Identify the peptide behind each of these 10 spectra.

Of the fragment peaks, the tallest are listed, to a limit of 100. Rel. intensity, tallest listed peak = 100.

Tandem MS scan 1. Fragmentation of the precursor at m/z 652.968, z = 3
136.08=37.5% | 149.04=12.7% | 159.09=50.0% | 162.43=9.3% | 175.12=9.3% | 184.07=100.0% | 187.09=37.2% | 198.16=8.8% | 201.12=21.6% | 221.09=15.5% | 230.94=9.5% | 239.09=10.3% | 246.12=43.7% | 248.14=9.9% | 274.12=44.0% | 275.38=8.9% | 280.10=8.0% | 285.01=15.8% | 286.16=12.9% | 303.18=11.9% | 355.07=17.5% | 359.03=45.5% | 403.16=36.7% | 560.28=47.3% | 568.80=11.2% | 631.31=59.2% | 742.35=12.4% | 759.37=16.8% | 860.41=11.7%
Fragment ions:
- y1 +R, 175.12
- y2 +Q, 303.18
- y5 +GAE, 560.28
- y6 +A, 631.31
- y7 +Q, 759.37
- y8 +T, 860.41
- b2 +SW, 274.12
- b3 +E, 403.16
- y7-NH3, 742.35
- a2, 246.12
- Y immonium, 136.08
- W immonium, 159.09
First choice: SWEVWYGSTTQAGAEQR with an M+1 precursor (almost certain, 99%)
Modifications: none
Molecular formula: C86H122N24O29
Share of listed intensity explained: 52%
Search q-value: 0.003
Order not shown by the fragments: S1-W2, V4-T9, G13-E15

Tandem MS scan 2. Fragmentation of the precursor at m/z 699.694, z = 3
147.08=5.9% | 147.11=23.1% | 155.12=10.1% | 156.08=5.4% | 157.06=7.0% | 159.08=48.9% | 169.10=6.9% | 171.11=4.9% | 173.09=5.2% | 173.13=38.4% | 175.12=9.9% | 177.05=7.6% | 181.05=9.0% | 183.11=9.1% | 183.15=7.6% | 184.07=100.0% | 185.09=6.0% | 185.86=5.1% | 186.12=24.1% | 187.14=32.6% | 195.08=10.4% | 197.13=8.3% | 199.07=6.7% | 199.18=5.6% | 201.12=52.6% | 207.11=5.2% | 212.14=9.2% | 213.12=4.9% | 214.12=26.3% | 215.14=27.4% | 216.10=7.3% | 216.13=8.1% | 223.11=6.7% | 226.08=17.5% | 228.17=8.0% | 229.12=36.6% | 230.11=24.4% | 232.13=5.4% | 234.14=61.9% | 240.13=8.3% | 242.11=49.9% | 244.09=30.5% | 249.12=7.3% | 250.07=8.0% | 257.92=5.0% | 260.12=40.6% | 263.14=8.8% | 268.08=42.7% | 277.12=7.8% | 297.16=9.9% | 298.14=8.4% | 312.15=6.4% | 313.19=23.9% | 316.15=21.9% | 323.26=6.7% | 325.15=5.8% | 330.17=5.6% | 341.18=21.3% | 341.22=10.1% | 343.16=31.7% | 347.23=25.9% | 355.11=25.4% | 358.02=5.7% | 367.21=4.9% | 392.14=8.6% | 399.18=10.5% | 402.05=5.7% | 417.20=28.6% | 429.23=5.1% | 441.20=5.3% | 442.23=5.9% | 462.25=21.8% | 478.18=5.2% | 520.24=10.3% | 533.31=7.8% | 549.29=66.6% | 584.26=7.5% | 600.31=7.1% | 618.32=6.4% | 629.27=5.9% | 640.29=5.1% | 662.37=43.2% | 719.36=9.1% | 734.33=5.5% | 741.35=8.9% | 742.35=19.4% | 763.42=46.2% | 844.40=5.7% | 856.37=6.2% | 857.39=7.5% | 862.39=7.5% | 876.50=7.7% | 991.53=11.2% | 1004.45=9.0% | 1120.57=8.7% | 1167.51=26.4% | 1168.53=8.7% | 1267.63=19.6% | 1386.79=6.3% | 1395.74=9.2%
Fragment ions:
- y1 +K, 147.11
- y2 +S, 234.14
- y3 +I, 347.23
- y4 +D, 462.25
- y5 +S, 549.29
- y6 +L, 662.37
- y7 +T, 763.42
- y8 +I, 876.50
- y9 +D, 991.53
- y10 +E, 1120.57
- y11 +F, 1267.63
- y12 +K, 1395.74
- b2 +TG, 159.08
- b3 +T, 260.12
- y2-H2O, 216.13
- b3-H2O, 242.11
- b4-H2O, 341.18
- b6-H2O, 584.26
- a3, 232.13
- int(LSD-H2O), 298.14
- int(TVE-H2O), 312.15
- int(LSD), 316.15
- int(VEN-H2O), 325.15
- int(TVE), 330.17
- int(VEN), 343.16
- int(FED), 392.14
- int(TLSD), 417.20
- int(LSDI), 429.23
- int(VENV), 442.23
- int(KFED), 520.24
First choice: TGTVENVKFEDITLSDISK with an M+1 precursor (highly likely, 90%); alternatively TGTVEN[Deamidated]VKFEDITLSDISK (less likely, 10%)
Either deamidation, or the instrument picked a heavier isotope.
Modifications: none
Molecular formula: C91H150N22O34
Share of listed intensity explained: 42%
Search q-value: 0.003
Order not shown by the fragments: T1-G2, V4-V7

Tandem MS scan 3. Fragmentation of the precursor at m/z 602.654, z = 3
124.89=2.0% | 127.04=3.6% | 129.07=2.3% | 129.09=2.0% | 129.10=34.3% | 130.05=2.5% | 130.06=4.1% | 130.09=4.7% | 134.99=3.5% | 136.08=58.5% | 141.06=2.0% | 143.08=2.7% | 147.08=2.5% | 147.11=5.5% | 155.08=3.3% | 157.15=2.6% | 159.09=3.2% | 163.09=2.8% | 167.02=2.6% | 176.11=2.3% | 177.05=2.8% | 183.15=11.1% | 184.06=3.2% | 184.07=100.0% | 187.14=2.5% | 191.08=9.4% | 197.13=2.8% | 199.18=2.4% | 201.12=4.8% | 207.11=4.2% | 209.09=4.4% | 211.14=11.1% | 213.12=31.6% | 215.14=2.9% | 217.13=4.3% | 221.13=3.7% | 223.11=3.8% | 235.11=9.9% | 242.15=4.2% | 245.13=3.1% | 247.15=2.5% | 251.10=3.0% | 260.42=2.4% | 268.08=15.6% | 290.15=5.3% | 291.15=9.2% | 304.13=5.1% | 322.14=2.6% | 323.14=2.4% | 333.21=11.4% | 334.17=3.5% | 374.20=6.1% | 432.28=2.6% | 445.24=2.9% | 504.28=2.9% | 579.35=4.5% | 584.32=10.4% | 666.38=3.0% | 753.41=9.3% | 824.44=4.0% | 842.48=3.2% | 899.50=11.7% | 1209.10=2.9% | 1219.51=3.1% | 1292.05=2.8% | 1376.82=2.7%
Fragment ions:
- y1 +K, 147.11
- y3 +SV, 333.21
- y4 +V, 432.28
- y5 +F, 579.35
- y6 +S, 666.38
- y7 +S, 753.41
- y8 +A, 824.44
- b7²⁺, 374.20
- y1-H2O, 129.10
- y1-NH3, 130.09
- int(YAS-H2O), 304.13
- int(YAS), 322.14
- int(SFV), 334.17
- int(PLYA), 445.24
- Y immonium, 136.08
First choice: SKPLYASYAASSFVSVK with an M+1 precursor (almost certain, 98%)
Modifications: none
Molecular formula: C84H129N19O25
Share of listed intensity explained: 31%
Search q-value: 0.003
Order not shown by the fragments: S1-S7, Y8-A9, S15-V16

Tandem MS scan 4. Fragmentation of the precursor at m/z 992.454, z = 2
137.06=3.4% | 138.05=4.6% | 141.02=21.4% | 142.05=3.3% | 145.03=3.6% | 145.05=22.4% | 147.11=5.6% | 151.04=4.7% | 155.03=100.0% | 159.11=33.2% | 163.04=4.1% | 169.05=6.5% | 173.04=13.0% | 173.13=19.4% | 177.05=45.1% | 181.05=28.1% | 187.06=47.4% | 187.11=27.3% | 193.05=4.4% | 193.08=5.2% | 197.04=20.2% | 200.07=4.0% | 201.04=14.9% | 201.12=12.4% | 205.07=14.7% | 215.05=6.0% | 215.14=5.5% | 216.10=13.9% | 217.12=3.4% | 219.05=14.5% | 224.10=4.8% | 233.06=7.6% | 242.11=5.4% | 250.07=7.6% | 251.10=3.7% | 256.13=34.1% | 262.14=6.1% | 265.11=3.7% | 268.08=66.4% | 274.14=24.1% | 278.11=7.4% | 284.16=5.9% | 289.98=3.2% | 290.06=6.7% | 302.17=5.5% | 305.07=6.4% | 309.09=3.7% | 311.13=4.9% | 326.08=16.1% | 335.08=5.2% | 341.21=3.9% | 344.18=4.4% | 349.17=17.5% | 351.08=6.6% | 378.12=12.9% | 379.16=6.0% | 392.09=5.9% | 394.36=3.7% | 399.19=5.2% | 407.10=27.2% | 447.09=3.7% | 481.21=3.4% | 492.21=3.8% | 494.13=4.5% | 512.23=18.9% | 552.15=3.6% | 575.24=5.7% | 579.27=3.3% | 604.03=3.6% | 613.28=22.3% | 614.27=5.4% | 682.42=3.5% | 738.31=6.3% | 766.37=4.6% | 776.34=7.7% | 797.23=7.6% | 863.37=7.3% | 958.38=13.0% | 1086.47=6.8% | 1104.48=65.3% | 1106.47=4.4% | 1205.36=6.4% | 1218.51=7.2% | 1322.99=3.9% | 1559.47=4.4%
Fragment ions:
- y1 +K, 147.11
- y2 +D, 262.14
- y3 +S, 349.17
- y4 +Y, 512.23
- y5 +T, 613.28
- y6 +Y, 776.34
- y7 +S, 863.37
- y10 +PGS, 1104.48
- y11 +N, 1218.51
- b2 +SV, 187.11
- b3 +S, 274.14
- y10-H2O, 1086.47
- b3-H2O, 256.13
- a2, 159.11
- int(PGS-H2O), 224.10
- int(PGS), 242.11
- int(SIT-H2O), 284.16
- int(SIT), 302.17
- int(TNY), 379.16
- int(PGSSY), 492.21
First choice: SVSITNYNPGSSYTYSDK with an M+1 precursor (highly likely, 85%); alternatively SVSITN[Deamidated]YNPGSSYTYSDK (less likely, 15%)
Either deamidation, or the instrument picked a heavier isotope.
Modifications: none
Molecular formula: C86H127N21O33
Share of listed intensity explained: 30%
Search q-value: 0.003
Order not shown by the fragments: S1-V2, I4-Y7, P9-S11

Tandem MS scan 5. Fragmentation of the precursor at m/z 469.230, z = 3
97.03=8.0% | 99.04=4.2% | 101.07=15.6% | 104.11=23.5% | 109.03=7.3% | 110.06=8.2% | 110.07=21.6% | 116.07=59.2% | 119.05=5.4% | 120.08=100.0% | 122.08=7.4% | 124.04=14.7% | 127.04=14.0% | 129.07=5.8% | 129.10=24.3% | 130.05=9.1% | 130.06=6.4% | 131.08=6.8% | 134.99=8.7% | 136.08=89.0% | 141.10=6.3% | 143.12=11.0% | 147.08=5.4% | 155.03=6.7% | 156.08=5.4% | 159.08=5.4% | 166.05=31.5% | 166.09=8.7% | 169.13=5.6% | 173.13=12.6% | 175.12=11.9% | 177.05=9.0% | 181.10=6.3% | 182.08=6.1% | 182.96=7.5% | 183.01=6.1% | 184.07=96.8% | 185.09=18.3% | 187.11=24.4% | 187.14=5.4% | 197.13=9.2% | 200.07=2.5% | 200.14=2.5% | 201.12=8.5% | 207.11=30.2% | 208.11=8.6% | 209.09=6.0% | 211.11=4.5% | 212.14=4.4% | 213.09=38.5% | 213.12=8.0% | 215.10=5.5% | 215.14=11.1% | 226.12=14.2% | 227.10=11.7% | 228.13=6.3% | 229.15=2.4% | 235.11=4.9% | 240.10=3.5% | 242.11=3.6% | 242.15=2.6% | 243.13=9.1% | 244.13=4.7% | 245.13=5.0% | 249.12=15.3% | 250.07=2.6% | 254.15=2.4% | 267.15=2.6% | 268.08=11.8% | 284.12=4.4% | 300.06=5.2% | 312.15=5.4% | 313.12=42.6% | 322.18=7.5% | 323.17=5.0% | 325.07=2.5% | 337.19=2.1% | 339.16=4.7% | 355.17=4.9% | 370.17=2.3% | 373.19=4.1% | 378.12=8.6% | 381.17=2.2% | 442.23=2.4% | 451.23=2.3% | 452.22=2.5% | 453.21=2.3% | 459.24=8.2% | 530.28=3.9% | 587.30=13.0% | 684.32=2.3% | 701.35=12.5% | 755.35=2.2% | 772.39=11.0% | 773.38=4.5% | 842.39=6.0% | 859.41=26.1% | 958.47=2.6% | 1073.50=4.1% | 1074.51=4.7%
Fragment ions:
- y1 +R, 175.12
- y2 +F, 322.18
- y3 +H, 459.24
- y4 +A, 530.28
- y5 +G, 587.30
- y6 +N, 701.35
- y7 +A, 772.39
- y8 +S, 859.41
- y9 +V, 958.47
- y10 +D, 1073.50
- b2 +AY, 235.11
- y3-NH3, 442.23
- y6-NH3, 684.32
- y7-NH3, 755.35
- y8-NH3, 842.39
- a2, 207.11
- int(PDV), 312.15
- H immonium, 110.07
- F immonium, 120.08
- Y immonium, 136.08
- y10 iso1, 1074.51
First choice: AYPDVSANGAHFR with an M+1 precursor (almost certain, 99%)
Modifications: none
Molecular formula: C62H89N19O19
Share of listed intensity explained: 31%
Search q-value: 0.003
Order not shown by the fragments: A1-Y2

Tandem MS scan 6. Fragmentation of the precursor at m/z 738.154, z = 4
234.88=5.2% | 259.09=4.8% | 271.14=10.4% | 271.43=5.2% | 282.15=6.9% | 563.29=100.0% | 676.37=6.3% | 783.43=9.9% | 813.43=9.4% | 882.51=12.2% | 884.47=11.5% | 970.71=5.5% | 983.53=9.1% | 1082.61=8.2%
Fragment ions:
- y5, 563.29
- y5²⁺, 282.15
- y6 +I, 676.37
- y7 +H, 813.43
- y8 +A, 884.47
- y9 +V, 983.53
- b3 +VGN, 271.14
- b8, 783.43
- b9 +V, 882.51
- b11 +IS, 1082.61
First choice: VGNLGDKVVISQAGDGKVEVVAHIPFSGR with an M+1 precursor (highly likely, 90%)
Modifications: none
Molecular formula: C130H214N38O40
Share of listed intensity explained: 90%
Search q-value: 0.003
Order not shown by the fragments: V1-N3, L4-V8, I10-S11, Q12-V20, P25-R29

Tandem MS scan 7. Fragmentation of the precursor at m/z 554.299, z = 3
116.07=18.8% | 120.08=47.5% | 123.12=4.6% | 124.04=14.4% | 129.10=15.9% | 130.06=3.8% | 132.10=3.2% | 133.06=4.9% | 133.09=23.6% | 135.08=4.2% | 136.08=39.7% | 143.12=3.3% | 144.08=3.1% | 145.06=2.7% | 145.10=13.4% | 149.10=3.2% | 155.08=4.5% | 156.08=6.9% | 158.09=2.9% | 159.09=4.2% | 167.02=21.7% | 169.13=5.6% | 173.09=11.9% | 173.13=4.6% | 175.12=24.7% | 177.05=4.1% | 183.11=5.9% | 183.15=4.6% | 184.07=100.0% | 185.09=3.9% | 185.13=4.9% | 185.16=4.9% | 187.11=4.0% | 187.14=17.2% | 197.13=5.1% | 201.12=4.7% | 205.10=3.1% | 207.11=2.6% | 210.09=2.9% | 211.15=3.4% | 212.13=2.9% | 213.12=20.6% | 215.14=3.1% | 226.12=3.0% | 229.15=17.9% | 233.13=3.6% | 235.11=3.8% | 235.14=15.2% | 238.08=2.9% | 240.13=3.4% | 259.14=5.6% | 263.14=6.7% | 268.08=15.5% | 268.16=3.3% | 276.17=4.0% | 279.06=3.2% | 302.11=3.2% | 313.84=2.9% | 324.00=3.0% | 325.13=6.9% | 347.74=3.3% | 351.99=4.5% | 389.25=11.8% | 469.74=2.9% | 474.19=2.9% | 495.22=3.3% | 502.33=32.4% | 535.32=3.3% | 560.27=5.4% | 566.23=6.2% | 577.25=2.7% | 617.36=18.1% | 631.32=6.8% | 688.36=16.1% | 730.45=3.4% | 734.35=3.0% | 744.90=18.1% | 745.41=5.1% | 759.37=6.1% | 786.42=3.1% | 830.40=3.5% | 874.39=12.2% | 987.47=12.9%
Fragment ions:
- y1 +R, 175.12
- y2 +T, 276.17
- y3 +L, 389.25
- y4 +I, 502.33
- y5 +D, 617.36
- y6 +L, 730.45
- y12²⁺, 688.36
- y13²⁺ +L, 744.90
- b2 +AT, 173.09
- b8, 830.40
- y1-NH3, 158.09
- y2-NH3, 259.14
- y14-H2O²⁺, 786.42
- b2-H2O, 155.08
- b3-H2O, 268.16
- a2, 145.10
- int(SRDD), 474.19
First choice: ATLASRDDTLDILTR (almost certain, 99%)
Modifications: none
Molecular formula: C69H121N21O26
Share of listed intensity explained: 23%
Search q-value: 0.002
Order not shown by the fragments: A1-T2, A4-D8

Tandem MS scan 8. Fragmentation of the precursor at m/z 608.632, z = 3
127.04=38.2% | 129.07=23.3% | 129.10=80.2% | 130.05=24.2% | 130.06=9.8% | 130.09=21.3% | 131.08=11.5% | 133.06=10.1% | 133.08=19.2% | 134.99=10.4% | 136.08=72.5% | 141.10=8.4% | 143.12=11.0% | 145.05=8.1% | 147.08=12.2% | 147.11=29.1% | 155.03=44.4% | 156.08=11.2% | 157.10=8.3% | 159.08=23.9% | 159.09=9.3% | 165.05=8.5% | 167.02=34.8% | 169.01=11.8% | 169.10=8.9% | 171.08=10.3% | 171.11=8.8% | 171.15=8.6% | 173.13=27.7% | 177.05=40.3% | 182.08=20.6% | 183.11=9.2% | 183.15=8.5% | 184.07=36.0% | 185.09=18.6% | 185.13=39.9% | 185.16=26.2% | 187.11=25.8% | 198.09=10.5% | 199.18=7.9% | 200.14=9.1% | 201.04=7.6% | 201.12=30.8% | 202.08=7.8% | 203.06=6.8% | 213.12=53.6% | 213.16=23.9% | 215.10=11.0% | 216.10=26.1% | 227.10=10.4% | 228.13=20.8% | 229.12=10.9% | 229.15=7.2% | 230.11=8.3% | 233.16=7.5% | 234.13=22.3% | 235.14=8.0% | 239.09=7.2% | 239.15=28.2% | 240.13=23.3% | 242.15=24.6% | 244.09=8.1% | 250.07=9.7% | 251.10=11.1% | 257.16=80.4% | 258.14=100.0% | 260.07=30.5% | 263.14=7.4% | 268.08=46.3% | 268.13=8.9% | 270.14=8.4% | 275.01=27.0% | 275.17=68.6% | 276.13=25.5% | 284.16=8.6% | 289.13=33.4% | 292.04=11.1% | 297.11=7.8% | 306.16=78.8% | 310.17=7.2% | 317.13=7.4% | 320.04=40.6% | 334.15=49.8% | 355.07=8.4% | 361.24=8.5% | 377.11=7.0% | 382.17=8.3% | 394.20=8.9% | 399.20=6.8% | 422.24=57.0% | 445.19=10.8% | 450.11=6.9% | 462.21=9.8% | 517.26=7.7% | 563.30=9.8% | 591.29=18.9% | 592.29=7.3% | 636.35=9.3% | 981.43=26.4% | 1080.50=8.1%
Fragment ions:
- y1 +K, 147.11
- y3 +TL, 361.24
- y6 +SST, 636.35
- y9 +DDD, 981.43
- y10 +V, 1080.50
- b5, 517.26
- y1-H2O, 129.10
- y1-NH3, 130.09
- b2-H2O, 185.09
- b3-H2O, 284.16
First choice: TTVNTQVVDDDSSTTLK (highly likely, 90%)
Modifications: none
Molecular formula: C74H126N20O33
Share of listed intensity explained: 10%
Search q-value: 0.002
Order not shown by the fragments: T1-T5, Q6-V7, S12-T14, T15-L16

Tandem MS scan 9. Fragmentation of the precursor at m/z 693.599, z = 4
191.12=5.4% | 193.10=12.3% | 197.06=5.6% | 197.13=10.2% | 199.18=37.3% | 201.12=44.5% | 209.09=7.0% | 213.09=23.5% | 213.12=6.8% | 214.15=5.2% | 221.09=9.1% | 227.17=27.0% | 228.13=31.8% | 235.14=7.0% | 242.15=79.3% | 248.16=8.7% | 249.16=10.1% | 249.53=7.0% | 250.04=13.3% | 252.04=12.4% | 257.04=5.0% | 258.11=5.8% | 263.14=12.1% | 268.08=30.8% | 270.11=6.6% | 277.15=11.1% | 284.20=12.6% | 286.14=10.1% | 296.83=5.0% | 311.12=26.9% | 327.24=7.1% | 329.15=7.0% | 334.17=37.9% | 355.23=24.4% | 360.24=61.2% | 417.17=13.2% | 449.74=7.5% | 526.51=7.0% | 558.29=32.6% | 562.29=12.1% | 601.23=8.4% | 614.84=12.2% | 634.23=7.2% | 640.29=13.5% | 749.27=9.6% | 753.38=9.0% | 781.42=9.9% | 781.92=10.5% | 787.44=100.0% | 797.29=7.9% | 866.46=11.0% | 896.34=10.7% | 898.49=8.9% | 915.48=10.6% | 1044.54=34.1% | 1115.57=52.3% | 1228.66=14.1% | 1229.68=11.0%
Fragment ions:
- y3 +GKR, 360.24
- y5 +SD, 562.29
- y7 +PK, 787.44
- y8 +Q, 915.48
- y9 +E, 1044.54
- y10 +A, 1115.57
- y10²⁺, 558.29
- y11 +I, 1228.66
- y11²⁺, 614.84
- y14²⁺ +GYI, 781.42
- b2 +TV, 201.12
- y8-NH3²⁺, 449.74
- int(GPD), 270.11
- int(DIG), 286.14
- int(AEQ), 329.15
- int(IGY), 334.17
- int(FGPD), 417.17
- y14²⁺ iso1, 781.92
First choice: TVFGPDSNYDIGYIIAEQPKSDGKR with an M+1 precursor (highly likely, 85%)
Modifications: none
Molecular formula: C123H188N32O41
Share of listed intensity explained: 46%
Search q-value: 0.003
Order not shown by the fragments: T1-V2, F3-I11, G12-I14, P19-K20, S21-D22, G23-R25

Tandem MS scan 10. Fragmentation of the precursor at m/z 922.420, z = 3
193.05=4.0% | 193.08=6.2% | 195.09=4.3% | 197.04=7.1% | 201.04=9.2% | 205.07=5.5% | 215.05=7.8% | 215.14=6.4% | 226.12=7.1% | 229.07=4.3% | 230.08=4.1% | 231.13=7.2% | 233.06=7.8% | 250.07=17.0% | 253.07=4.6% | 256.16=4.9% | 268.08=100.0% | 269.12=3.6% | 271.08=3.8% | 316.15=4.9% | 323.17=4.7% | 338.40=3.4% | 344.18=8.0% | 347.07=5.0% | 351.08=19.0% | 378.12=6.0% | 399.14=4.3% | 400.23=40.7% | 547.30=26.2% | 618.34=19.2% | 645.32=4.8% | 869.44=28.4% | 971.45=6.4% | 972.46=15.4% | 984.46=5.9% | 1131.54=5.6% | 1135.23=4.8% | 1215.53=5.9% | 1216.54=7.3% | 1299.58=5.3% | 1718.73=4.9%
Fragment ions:
- y3 +PQR, 400.23
- y4 +F, 547.30
- y5 +A, 618.34
- y7 +NH, 869.44
- y8 +D, 984.46
- y9 +F, 1131.54
- y15, 1718.73
- b3 +AAL, 256.16
First choice: AALTSGTSYGHGTNDEAFDNHAFPQR with an M+1 precursor (highly likely, 90%)
Modifications: none
Molecular formula: C118H170N36O42
Share of listed intensity explained: 30%
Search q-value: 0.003
Order not shown by the fragments: A1-L3, T4-H11, G12-A17, N20-H21, P24-R26

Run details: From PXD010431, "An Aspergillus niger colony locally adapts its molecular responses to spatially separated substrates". Organism of origin: Aspergillus niger. Experimental condition: extract: tryptic peptides. Proteolysis: trypsin. The spectra were recorded on Q Exactive.